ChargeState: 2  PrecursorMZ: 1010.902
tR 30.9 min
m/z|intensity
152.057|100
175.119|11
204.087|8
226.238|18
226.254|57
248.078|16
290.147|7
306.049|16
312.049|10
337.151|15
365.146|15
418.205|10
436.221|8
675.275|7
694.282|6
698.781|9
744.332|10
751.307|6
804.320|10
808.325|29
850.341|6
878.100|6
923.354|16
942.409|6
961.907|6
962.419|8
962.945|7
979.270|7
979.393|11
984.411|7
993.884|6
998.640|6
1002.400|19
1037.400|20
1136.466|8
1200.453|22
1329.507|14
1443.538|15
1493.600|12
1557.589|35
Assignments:
- 175.12: y1 +R
- 290.15: y2 +D
- 418.21: y3 +Q
- 694.28: y5 +M[Oxidation]E
- 751.31: y6 +G
- 808.33: y7 +G
- 923.35: y8 +D
- 1037.40: y9 +N
- 1200.45: y10 +Y
- 1329.51: y11 +E
- 1443.54: y12 +N
- 1557.59: y13 +N
- 365.15: b4
- 984.41: b9
- 744.33: y7-CH4SO
- 1136.47: y10-CH4SO
- 1493.60: y13-CH4SO
- 675.28: b7-NH3
- 804.32: b8-NH3
- 337.15: a4
- 1002.40: p-NH3++
Putative peptide: GSGYVNNEYNDGGM[Oxidation]EQDR, probability 99%
PTMs: oxidation on M14; Calculated monoisotopic mass: 2019.7865 Da; Measured neutral mass: 2019.789 Da; Order not shown by the fragments: G1-Y4, M14-E15

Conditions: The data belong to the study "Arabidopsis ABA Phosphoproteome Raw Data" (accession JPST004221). Taxon: Arabidopsis thaliana. Experimental condition: strain: Col-0; genotype: wild type; material: root; treatment: abscisic acid (ABA); dose: 50 µM; time: 0 min; extract: phosphopeptide enrichment (HAMMOC). Proteins were cut into peptides with trypsin. Peptides were fragmented with HCD and the spectra were recorded on Q Exactive.